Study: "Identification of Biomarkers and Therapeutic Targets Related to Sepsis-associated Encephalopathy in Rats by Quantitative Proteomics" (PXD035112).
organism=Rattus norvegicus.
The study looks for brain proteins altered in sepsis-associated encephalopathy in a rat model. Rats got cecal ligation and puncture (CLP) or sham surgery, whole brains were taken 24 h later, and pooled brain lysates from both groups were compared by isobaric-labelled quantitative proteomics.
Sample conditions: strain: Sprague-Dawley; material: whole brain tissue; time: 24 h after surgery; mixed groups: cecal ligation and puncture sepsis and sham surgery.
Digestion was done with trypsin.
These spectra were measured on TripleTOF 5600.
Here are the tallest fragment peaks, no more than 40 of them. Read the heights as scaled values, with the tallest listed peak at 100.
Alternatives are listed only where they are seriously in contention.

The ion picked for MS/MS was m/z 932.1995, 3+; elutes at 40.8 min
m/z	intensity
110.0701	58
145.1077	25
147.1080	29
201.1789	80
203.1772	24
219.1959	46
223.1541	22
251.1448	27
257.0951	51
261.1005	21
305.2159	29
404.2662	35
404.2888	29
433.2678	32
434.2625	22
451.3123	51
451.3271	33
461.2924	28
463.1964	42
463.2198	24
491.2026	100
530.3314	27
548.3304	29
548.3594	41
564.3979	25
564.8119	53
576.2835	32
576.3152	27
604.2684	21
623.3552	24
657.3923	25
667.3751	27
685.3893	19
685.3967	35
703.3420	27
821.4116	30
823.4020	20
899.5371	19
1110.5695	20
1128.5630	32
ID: (itraq8)-VGSHITGGDIYGIVNENSLIK(itraq8) (high, 90%)
Chemical formula: C110[13C]14H204N32[15N]2O38; Precursor error: +10.0 ppm; Bonds covered: 7 of 20; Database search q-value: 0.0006; Observed mass: 2793.577 Da
Peak identities: 110.0701 immonium H | 305.2159 cleaved tag | 404.2888 b1 | 451.3123 y1 | 530.3314 b3-H2O | 548.3304 b3 | 564.3979 y2 | 564.8119 b9++ | 667.3751 b4-H2O | 685.3967 b4 | 899.5371 b6 | 1110.5695 b9-H2O